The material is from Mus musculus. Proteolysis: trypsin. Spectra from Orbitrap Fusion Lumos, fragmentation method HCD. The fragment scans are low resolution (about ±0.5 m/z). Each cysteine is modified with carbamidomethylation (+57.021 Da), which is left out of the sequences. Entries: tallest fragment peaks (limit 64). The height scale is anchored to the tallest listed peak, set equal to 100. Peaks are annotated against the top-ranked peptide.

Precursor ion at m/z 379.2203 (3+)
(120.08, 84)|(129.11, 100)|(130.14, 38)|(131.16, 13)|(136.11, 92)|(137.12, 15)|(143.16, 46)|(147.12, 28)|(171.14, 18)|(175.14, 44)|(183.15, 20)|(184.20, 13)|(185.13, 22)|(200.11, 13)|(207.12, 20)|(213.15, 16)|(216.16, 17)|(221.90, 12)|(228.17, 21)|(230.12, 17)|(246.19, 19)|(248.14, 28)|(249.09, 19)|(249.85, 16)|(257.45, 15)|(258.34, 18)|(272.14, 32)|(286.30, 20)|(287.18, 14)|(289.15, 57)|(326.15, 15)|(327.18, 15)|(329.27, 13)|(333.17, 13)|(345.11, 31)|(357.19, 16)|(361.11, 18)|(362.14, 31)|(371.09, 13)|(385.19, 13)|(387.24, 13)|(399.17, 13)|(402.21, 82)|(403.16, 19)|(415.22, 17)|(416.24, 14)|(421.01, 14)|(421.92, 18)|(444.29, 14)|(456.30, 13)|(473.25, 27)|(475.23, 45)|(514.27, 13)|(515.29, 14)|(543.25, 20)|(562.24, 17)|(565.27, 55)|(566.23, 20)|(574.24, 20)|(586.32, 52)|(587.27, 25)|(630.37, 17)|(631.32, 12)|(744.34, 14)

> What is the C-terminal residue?
That is lysine (K).

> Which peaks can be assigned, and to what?
imm F at 120.08, y1-H2O at 129.11, y1 at 147.12, b2 at 230.12, y2 at 248.14, y6++ at 361.11, y3 at 362.14, b4 at 415.22, y4 at 475.23, b5 at 562.24, y5 at 574.24

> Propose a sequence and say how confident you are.
1. KTQGFVLNTK (confidence 0.99)

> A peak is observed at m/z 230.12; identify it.
The ion observed at m/z 230.12 is b2. It represents the first 2 residues (KT), charge 1+.

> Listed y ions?
y1, y2, y3, y4, y5 and y6.